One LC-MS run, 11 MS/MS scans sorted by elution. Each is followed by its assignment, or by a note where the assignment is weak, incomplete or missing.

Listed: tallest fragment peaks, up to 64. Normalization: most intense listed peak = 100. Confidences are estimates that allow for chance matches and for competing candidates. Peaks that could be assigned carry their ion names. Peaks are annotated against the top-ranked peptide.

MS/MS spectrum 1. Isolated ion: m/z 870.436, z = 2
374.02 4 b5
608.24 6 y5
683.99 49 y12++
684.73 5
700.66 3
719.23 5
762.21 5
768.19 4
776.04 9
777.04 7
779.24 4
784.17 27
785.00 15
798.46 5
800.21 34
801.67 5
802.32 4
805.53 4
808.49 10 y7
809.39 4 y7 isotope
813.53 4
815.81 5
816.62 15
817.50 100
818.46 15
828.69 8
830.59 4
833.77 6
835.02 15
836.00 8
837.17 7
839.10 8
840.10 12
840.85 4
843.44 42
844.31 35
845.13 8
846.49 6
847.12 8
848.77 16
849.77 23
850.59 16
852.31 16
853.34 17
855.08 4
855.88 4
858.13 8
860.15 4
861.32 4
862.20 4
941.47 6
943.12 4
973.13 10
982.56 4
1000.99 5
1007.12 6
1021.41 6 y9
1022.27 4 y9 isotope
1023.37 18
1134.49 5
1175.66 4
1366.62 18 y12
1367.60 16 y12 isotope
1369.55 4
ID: STGGAPTFNVTVTM(cam)TAK
Confidence: 0.25
Alternative assignments: anything else, probability 0.75

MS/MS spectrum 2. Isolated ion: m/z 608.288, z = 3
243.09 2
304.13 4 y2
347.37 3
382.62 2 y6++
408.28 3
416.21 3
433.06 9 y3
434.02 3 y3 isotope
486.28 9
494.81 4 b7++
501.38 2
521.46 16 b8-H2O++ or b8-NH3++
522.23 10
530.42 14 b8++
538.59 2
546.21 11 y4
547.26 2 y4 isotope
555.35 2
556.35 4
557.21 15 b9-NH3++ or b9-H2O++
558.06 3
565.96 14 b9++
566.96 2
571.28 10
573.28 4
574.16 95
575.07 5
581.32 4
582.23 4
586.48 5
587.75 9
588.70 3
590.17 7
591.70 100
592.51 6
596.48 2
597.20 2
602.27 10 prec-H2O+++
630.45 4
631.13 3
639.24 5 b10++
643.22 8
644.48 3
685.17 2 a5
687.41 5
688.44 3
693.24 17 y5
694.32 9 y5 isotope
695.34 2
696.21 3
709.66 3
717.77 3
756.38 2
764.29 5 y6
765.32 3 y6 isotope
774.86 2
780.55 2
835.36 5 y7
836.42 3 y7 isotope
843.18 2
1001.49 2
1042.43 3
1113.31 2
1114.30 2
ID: (cam)-QQDHFFQAAFLEER
Confidence: 0.60
Alternative assignments: QQDH(cam)FFQAAFLEER, probability 0.10; anything else, probability 0.30

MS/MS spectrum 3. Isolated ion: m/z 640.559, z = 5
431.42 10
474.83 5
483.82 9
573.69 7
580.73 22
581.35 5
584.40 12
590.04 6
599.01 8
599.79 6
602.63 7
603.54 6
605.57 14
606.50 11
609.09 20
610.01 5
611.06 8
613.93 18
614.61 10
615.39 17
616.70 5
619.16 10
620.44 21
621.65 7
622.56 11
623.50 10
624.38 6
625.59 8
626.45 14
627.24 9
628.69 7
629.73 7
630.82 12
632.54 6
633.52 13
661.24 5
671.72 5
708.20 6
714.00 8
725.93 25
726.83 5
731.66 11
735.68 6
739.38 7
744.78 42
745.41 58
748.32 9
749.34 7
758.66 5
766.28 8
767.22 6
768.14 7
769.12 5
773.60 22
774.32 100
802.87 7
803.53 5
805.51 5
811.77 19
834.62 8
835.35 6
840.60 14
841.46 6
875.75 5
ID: none found

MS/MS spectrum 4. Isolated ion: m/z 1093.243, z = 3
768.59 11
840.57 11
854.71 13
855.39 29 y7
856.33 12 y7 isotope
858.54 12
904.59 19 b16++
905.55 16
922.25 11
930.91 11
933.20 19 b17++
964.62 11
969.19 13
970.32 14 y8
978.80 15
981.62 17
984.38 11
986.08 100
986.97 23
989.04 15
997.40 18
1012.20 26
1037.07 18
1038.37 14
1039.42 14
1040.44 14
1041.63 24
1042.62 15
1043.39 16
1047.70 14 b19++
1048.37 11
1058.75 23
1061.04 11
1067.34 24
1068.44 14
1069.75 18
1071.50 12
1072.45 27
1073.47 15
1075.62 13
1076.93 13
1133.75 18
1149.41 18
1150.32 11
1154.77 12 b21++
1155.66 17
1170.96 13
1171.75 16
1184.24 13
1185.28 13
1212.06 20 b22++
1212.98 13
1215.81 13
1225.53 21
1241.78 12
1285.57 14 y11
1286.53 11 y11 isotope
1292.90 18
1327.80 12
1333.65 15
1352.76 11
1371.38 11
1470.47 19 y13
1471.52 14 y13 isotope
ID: (cam)-KNIILEEGKEILVGDVGQTVDDPYTTFVK
Confidence: 0.15
Alternative assignments: KNIILEEGKEILVGD(cam)VGQTVDDPYTTFVK, probability 0.10; KNIILEEGKE(cam)ILVGDVGQTVDDPYTTFVK, probability 0.05; anything else, probability 0.70

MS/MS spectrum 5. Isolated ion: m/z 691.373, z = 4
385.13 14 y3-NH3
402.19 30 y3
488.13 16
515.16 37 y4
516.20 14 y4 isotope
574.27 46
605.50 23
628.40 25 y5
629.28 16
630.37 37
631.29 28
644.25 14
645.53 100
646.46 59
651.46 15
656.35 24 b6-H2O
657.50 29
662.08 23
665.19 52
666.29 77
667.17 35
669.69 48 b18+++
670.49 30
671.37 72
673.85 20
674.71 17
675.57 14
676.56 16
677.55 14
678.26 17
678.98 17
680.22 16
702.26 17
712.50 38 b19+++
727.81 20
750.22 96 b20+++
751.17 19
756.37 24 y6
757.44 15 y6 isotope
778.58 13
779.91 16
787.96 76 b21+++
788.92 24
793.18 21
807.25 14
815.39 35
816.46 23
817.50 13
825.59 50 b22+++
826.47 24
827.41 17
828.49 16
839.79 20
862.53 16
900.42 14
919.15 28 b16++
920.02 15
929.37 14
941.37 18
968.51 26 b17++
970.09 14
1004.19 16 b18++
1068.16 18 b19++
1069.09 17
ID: (cam)-TGFTPLHIAAHYENLNVAQLLLNR
Confidence: 0.30
Alternative assignments: TGFTPLH(cam)IAAHYENLNVAQLLLNR, probability 0.05; anything else, probability 0.65

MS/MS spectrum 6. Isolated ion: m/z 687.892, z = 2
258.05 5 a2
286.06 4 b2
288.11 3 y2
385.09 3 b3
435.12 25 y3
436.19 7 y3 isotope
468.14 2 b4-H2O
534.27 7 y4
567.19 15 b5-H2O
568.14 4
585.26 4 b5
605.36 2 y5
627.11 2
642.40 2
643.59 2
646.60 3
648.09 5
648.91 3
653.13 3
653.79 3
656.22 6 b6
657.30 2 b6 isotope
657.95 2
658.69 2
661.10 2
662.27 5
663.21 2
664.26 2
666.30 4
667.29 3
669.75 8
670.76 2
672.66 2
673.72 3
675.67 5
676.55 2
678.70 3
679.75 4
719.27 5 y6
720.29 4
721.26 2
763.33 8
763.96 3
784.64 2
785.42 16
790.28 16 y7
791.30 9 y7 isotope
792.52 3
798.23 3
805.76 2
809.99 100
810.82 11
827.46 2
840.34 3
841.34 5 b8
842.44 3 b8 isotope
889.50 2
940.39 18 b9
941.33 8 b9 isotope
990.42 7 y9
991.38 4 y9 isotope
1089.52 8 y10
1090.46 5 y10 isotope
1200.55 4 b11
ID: (cam)-DIVTVANAVFLR
Confidence: 0.70
Alternative assignments: anything else, probability 0.30

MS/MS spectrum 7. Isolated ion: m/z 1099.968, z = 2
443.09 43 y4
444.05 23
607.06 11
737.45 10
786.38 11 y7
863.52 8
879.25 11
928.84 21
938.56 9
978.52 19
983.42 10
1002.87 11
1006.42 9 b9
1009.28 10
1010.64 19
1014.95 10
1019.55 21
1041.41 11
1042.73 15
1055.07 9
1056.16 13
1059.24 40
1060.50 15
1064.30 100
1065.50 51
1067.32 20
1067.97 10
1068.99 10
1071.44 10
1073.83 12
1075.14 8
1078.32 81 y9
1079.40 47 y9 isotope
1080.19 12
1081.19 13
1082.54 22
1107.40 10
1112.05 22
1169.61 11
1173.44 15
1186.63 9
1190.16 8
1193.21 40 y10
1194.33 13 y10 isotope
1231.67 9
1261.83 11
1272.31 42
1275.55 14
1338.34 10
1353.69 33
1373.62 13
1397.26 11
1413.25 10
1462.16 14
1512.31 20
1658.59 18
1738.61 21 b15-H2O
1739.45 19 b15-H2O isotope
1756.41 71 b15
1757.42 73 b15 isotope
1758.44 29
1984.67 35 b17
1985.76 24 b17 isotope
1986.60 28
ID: VTFDEEN(deam)GLDEYDEVPMPV
Confidence: 0.65
Alternative assignments: anything else, probability 0.35

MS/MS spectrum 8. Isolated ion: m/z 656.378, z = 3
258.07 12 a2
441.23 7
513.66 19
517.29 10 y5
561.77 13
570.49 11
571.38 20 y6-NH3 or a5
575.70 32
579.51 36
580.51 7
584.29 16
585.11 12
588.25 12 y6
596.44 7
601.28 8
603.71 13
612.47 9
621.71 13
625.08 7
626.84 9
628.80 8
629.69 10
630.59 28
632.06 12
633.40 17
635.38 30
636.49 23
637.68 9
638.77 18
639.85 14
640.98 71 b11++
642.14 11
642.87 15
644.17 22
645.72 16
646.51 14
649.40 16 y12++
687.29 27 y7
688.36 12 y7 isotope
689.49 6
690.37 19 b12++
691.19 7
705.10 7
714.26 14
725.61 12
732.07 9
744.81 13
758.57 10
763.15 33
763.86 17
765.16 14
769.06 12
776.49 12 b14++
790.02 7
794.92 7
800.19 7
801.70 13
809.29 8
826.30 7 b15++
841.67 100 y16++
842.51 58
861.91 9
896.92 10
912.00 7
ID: (cam)-DLPESALRDLIVATVAVK
Confidence: 0.40
Alternative assignments: D(cam)LPESALRDLIVATVAVK, probability 0.20; anything else, probability 0.40

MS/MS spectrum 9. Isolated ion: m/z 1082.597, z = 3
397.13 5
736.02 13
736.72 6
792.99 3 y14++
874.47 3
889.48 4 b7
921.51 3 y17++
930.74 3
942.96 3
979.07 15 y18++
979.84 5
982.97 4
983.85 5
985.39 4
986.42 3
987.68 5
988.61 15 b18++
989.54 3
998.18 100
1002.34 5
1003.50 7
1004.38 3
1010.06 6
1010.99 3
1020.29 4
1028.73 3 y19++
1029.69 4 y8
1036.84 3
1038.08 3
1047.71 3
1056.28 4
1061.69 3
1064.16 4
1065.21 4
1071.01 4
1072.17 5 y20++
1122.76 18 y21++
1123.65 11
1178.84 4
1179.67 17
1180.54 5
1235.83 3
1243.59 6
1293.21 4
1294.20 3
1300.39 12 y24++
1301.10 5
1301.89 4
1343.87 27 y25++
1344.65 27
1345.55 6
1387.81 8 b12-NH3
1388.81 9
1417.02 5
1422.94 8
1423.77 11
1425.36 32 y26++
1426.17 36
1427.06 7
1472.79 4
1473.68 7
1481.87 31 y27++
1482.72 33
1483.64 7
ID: (cam)-LLLYSNQLTSVDSGLLSNLGALTELRLER
Confidence: 0.70
Alternative assignments: anything else, probability 0.30

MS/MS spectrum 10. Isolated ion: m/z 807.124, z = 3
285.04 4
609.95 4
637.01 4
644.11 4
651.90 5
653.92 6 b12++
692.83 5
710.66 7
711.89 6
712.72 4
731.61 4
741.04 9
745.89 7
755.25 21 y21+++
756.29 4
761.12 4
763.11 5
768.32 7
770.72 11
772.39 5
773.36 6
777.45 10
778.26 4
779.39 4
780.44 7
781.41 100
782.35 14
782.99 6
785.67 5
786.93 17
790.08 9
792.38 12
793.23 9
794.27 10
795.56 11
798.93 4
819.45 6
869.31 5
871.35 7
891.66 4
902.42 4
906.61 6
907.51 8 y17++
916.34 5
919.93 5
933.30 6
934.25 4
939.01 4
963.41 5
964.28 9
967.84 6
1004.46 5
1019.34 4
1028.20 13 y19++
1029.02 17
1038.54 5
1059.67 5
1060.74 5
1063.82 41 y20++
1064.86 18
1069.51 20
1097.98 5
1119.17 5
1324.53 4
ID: (cam)-VHAELADVLTEAVVDSILAIRK
Confidence: 0.25
Alternative assignments: VH(cam)AELADVLTEAVVDSILAIRK, probability 0.15; anything else, probability 0.60

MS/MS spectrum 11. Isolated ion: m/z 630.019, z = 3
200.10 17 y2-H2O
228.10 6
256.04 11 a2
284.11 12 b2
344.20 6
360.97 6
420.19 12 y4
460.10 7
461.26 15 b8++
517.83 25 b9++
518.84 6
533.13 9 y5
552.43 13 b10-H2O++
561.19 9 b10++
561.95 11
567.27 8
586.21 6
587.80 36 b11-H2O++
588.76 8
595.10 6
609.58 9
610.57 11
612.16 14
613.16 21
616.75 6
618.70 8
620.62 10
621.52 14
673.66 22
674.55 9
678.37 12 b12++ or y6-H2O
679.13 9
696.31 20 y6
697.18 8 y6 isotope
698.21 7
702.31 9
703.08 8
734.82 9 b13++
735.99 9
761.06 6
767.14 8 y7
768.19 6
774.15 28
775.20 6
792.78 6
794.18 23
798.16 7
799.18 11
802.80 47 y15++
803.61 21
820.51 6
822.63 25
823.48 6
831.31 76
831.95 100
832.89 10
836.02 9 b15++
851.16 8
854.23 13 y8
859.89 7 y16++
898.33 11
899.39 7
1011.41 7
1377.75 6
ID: (cam)-LLPVLQEALSAYLDSAK
Confidence: 0.35
Alternative assignments: anything else, probability 0.65

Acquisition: Digestion protease: trypsin. Note that fragmentation was by CID. Fragment m/z values are accurate only to about 0.5.